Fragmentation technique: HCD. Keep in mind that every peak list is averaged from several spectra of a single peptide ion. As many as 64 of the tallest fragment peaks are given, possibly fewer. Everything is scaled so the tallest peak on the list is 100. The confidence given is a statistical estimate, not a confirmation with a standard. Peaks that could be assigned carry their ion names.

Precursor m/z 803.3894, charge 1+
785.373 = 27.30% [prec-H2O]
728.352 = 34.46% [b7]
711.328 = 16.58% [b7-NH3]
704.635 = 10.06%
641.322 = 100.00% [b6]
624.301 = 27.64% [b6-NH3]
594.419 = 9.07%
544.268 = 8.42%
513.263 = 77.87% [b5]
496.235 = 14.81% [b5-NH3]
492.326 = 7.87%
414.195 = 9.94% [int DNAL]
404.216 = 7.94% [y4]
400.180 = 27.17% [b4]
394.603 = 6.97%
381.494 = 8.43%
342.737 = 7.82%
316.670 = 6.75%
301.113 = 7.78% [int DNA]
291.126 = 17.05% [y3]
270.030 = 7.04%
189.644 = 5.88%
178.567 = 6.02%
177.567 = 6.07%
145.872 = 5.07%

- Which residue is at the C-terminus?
  The residue is glycine (G).

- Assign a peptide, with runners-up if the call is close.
  VDNALQSG (99%)

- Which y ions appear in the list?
  y3 and y4.